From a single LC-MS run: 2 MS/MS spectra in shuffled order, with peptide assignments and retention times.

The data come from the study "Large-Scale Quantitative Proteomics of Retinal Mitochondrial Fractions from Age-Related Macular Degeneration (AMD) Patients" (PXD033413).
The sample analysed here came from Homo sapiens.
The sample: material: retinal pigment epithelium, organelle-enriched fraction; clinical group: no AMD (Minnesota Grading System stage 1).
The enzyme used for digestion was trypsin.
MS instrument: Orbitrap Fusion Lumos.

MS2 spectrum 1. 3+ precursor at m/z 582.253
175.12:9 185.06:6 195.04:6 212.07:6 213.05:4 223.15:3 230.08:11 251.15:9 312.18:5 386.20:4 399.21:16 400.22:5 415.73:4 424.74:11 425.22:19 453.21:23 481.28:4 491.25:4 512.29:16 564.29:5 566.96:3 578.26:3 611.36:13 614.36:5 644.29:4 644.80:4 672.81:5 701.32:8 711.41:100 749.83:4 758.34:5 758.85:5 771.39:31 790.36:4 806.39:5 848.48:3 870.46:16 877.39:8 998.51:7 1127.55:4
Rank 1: DNNGGC(+57.02)EQVC(+57.02)VLSHR
ID confidence: very strong, 99%
Marked peaks:
y6+	771.39
y4+	512.29
y3+	399.21
y7+	870.46
y5+	611.36
b2+	230.08
y1+	175.12
y12++	701.32
y8+	998.51
b2-H2O+	212.07
y11++	672.81
y13++	758.34
y9++	564.29
y2+	312.18
y13-NH3++	749.83
y9+	1127.55
y10++ iso1	644.80
b2-NH3+	213.05
y10++	644.29
y6++	386.20
y8-NH3++	491.25
RT: 31.9 min

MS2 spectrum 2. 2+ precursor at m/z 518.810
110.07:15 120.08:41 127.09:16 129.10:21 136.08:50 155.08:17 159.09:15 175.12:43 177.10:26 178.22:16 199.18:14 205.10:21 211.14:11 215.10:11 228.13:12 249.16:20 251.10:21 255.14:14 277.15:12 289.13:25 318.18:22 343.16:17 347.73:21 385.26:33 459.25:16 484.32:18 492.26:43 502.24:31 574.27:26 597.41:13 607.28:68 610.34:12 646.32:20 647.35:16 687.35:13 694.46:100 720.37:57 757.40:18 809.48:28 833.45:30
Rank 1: AGVDPLVPLR
ID confidence: very strong, 99%
Marked peaks:
y6+	694.46
y1+	175.12
y3+	385.26
y7+	809.48
y6++	347.73
y4+	484.32
b4+	343.16
y5+	597.41
b3+	228.13
Likely interfering peptide: GFLIDGYPR, 2+, precursor 519.27. Ions: b2+ 205.10, b3+ 318.18, y4+ 492.26, y5+ 607.28, y6+ 720.37, y7+ 833.45
RT: 77.0 min